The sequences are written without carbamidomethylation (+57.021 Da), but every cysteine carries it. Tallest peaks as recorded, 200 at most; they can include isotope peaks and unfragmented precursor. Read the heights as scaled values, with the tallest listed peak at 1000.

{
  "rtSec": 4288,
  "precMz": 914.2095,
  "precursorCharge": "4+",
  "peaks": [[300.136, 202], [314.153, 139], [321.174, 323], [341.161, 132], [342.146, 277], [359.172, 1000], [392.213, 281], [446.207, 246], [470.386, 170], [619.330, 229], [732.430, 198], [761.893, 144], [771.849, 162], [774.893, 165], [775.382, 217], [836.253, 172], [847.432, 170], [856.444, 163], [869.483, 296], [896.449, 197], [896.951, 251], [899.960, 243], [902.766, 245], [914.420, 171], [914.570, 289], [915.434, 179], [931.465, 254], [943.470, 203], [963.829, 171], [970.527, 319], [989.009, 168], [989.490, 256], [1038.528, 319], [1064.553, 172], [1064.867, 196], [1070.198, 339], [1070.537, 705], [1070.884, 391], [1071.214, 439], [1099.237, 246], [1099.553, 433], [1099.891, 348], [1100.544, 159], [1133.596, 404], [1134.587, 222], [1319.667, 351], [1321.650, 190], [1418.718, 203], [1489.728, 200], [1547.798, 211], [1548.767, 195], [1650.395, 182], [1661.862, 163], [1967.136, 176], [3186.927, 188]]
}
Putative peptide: NMLSPAANFQARPTKNDHIEVWYTHLNLASSK
Confidence in the match: 90%
Molecular formula: C162H249N47O48S | Precursor mass error: -3.3 ppm | Matched intensity: 41% | Bond coverage: 12 of 31 | Protein match: Alginate export domain-containing protein (NITMOv2_4425, A0A0K2GIM6) | Location: 461-492 | Measured neutral mass: 3652.809 Da
Matched peaks:
y(3): 321.17
b(3)-H2O: 341.16
b(3)-NH3: 342.15
b(3): 359.17
y(4): 392.21
b(4): 446.21
y(6): 619.33
y(7): 732.43
y(8): 869.48
y(9): 970.53
y(28)+++: 1070.20
y(28)+++ isotope: 1070.54
y(29)+++: 1099.24
y(10): 1133.60
y(11): 1319.67
y(12): 1418.72
y(13): 1547.80

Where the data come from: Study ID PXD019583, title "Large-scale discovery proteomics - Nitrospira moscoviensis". The biological source of the sample is Nitrospira moscoviensis. Recorded for this sample: run type: fraction series; strain: M-1; genome: NZ_CP011801.1; material: cells; medium: NOB mineral salts medium with nitrite; setting: membrane bioreactor, steady state; extract: soluble protein fraction, high pH reversed-phase fractionated; fraction: high pH fraction 8. Protease used: trypsin. The instrument in this experiment was Q Exactive.